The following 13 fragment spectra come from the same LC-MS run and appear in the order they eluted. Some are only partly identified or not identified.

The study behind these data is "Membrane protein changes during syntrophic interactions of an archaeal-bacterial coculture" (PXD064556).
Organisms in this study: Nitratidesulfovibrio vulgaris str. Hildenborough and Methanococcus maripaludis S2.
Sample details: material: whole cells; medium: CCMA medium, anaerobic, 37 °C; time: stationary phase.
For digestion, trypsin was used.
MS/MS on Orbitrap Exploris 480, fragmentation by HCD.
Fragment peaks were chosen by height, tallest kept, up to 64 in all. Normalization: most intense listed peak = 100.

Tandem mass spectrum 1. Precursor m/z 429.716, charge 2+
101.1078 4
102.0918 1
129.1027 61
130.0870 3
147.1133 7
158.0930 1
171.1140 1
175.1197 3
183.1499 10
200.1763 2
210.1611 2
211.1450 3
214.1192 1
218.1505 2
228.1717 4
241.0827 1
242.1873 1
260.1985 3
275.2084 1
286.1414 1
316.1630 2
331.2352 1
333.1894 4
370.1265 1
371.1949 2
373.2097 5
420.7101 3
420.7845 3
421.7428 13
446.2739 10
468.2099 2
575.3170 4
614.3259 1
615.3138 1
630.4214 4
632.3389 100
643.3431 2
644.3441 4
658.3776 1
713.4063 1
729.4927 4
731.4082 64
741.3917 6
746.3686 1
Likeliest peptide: unassigned
Part of the spectrum fits: KVGEITGR, 2+, precursor 430.25. Ions: y1 175.1197, b2 228.1717, y3 333.1894, y4 446.2739, y5 575.3170, y6 632.3389, y7 731.4082

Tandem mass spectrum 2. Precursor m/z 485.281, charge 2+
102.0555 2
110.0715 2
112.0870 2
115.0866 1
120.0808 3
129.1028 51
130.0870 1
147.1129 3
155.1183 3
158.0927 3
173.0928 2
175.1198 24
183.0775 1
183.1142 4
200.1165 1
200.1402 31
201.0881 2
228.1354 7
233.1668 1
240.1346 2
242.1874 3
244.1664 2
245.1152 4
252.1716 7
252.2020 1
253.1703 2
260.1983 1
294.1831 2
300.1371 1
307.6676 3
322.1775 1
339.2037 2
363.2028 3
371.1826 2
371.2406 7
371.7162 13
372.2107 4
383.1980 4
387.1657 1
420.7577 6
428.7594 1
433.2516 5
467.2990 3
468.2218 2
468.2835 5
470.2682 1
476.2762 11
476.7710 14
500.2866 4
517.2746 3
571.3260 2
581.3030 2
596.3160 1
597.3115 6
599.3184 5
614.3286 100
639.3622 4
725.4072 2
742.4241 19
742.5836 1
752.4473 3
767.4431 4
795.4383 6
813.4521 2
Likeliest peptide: NLKPLNDR (prob. 65%)
Matched peaks:
175.1198	y1
517.2746	y4
614.3286	y5
307.6676	y5++
742.4241	y6
371.7162	y6++
228.1354	b2
795.4383	b7
158.0927	y1-NH3
387.1657	y3-NH3
596.3160	y5-H2O
363.2028	y6-NH3++
339.2037	b3-NH3
200.1402	a2
767.4431	a7
476.2762	p-H2O++
476.7710	p-NH3++
242.1874	internal LK
112.0870	imm(R-NH3)

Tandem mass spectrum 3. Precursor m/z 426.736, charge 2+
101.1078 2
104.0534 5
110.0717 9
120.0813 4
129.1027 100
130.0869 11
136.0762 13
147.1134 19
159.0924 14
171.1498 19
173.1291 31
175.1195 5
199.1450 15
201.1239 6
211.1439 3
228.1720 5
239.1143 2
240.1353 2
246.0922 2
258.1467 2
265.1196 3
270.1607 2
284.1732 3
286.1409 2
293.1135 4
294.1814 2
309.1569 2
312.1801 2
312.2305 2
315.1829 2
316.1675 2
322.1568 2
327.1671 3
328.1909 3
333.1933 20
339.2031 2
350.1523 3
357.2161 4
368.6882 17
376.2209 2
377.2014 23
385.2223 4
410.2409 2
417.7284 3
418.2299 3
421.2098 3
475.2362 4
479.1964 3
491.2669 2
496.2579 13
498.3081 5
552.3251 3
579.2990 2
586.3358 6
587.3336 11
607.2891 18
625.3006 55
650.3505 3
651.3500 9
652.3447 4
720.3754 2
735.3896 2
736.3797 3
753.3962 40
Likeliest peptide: no reliable match

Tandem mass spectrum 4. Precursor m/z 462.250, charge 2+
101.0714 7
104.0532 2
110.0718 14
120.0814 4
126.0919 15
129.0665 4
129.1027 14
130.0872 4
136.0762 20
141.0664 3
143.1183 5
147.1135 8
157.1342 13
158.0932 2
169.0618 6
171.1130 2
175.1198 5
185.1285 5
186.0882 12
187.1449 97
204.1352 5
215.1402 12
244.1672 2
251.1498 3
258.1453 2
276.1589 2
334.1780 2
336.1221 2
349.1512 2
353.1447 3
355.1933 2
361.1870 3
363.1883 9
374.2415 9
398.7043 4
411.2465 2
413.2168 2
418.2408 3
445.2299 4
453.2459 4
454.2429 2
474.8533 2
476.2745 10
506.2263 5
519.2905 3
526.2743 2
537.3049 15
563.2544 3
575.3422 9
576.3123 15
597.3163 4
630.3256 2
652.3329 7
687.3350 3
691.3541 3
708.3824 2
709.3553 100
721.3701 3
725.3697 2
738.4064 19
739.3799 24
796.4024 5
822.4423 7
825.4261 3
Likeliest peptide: TLGDYK(ac)GK (prob. 99%)
Mods: acetylation on K6
Formula: C41H66N10O14
Cleavages seen: 7 of 7
Matched peaks:
147.1135	y1
204.1352	y2
374.2415	y3
537.3049	y4
652.3329	y5
709.3553	y6
822.4423	y7
215.1402	b2
129.1027	y1-H2O
130.0872	y1-NH3
187.1449	a2
244.1672	a3
453.2459	p-H2O++
171.1130	internal LG
334.1780	internal YK(ac)
336.1221	internal GDY
506.2263	internal GDYK(ac)
126.0919	imm(K(ac)-NH3)
136.0762	imm(Y)
143.1183	imm(K(ac))

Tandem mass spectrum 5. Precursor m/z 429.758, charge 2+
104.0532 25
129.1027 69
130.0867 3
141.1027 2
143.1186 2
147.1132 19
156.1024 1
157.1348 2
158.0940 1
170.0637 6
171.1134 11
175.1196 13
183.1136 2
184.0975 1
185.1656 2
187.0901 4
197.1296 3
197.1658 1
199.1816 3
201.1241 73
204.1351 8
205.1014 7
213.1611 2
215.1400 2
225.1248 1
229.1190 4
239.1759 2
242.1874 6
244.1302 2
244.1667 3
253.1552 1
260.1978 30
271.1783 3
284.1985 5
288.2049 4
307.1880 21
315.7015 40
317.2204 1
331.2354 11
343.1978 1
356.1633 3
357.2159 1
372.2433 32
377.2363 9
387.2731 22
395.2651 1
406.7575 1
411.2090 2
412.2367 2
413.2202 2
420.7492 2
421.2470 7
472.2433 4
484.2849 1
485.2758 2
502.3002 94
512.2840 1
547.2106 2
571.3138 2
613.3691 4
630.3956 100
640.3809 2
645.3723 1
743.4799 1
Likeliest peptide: DIKDVLR (prob. 90%)
Mods: none
Formula: C37H67N11O12
Cleavages seen: 6 of 6
Matched peaks:
175.1196	y1
288.2049	y2
387.2731	y3
502.3002	y4
630.3956	y5
315.7015	y5++
743.4799	y6
372.2433	y6++
229.1190	b2
357.2159	b3
472.2433	b4
571.3138	b5
158.0940	y1-NH3
271.1783	y2-NH3
484.2849	y4-H2O
485.2758	y4-NH3
613.3691	y5-NH3
307.1880	y5-NH3++
201.1241	a2
420.7492	p-H2O++
421.2470	p-NH3++
185.1656	internal VL-CO
213.1611	internal VL
242.1874	internal IK
244.1302	internal KD
343.1978	internal KDV

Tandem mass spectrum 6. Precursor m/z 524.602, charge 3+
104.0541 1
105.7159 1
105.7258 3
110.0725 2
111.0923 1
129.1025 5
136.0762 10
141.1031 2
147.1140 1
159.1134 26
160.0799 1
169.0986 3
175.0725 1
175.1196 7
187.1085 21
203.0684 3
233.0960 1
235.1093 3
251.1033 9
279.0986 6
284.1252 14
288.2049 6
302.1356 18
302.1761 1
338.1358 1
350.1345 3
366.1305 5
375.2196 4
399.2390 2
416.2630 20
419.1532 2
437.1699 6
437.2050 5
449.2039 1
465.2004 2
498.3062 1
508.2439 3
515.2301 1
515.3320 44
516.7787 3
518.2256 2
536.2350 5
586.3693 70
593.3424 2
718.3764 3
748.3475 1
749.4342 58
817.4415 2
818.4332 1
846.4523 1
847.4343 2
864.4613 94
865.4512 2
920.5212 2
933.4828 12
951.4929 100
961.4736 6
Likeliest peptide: none found

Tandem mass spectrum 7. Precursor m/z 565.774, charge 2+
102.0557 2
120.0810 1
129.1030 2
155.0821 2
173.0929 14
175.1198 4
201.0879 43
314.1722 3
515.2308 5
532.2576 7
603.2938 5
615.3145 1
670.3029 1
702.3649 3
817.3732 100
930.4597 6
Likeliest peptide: unknown

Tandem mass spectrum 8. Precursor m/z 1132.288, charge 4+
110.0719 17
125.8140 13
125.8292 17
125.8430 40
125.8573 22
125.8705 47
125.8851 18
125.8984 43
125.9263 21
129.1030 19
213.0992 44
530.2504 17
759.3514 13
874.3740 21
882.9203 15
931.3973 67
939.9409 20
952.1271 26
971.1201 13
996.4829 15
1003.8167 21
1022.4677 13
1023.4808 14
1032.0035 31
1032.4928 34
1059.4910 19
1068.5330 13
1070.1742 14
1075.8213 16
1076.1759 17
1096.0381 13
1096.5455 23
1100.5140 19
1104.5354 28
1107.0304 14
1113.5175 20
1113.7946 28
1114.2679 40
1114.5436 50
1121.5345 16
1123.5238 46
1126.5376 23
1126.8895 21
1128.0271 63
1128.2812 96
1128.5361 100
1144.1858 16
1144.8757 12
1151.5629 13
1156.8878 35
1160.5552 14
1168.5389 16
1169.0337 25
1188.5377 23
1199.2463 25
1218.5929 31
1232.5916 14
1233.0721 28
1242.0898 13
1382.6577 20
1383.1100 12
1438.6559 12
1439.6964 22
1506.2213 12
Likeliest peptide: none found

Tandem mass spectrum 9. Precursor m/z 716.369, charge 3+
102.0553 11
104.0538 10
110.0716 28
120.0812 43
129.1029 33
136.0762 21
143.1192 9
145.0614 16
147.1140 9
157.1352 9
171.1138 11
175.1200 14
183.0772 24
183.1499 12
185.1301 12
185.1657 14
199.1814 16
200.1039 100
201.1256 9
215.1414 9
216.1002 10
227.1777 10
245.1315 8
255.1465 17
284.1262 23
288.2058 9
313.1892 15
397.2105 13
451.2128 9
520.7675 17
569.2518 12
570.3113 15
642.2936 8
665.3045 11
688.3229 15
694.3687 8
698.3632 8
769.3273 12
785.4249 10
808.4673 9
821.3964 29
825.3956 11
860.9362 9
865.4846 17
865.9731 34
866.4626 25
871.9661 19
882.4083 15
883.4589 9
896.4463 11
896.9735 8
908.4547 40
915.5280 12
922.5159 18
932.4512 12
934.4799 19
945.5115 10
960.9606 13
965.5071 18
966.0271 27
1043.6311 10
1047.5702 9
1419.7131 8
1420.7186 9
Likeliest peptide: LLEAAAEVFAEHGYEAATVR (prob. 60%)
Matched peaks:
175.1200	y1
825.3956	y15++
896.4463	y17++
960.9606	y18++
227.1777	b2
698.3632	b7
199.1814	a2
102.0553	imm(E)
110.0716	imm(H)
120.0812	imm(F)
136.0762	imm(Y)

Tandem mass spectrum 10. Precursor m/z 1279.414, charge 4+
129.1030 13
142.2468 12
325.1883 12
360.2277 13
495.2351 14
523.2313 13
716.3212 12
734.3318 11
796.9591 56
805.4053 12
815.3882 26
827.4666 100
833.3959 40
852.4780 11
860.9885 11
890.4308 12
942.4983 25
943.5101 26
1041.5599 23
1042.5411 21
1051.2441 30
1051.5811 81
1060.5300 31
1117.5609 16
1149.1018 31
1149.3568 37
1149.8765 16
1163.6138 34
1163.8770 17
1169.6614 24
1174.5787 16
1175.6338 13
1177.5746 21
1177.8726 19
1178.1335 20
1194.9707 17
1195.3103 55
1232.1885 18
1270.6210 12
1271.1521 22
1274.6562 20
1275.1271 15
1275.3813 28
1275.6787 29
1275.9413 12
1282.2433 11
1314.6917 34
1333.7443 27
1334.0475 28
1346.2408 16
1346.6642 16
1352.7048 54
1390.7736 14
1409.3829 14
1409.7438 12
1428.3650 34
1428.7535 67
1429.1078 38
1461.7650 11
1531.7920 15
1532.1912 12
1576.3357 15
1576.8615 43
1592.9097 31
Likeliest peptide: unknown

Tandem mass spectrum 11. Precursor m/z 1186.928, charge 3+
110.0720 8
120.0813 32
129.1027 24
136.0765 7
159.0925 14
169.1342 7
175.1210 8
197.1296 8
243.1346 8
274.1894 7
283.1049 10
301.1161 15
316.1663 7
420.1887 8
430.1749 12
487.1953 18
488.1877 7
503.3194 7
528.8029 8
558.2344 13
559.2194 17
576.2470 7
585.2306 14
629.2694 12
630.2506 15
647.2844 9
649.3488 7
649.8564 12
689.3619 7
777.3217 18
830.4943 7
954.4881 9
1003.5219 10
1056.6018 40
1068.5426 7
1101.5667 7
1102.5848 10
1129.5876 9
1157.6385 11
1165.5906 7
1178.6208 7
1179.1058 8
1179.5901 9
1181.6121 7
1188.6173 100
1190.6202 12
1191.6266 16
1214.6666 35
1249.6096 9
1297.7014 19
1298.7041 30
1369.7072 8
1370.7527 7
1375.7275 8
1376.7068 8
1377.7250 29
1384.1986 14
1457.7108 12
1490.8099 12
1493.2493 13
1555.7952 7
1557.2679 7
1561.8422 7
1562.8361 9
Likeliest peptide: unidentified
Part of the spectrum fits: EGNFGAAFGNVDENMLEGFALYGTPEEVVEKVK, 3+, precursor 1187.57. Ions: b3 301.1161, y4 503.3194, y7 830.4943, y10 1157.6385, y11 1214.6666, y12 1377.7250, y13 1490.8099, y14 1561.8422

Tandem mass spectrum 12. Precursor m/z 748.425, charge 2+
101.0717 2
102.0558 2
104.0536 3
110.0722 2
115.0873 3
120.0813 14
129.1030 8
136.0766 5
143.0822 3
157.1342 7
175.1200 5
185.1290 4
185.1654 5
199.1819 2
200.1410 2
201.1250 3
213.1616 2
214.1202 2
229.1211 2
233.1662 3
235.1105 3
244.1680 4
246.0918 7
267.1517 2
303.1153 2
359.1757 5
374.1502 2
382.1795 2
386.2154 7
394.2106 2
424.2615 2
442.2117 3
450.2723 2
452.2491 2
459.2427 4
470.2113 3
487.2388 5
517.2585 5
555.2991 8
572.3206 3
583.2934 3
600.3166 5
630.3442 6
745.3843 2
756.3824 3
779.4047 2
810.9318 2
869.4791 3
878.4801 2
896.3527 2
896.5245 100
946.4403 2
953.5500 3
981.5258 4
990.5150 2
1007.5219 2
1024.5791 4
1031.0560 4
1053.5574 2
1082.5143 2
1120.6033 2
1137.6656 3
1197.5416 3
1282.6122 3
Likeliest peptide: not identified

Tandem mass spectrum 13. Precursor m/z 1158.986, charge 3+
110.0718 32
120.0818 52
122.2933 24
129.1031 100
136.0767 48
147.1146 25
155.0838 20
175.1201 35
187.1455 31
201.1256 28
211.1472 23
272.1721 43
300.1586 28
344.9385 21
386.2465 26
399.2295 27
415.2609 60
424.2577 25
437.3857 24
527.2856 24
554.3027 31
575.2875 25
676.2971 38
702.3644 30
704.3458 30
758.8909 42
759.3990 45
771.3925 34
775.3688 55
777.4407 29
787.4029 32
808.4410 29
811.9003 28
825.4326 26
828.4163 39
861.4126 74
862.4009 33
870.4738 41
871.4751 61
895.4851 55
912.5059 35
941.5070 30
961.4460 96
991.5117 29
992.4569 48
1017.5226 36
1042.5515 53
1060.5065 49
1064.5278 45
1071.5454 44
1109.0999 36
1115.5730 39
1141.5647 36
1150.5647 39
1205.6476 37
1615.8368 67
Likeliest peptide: none found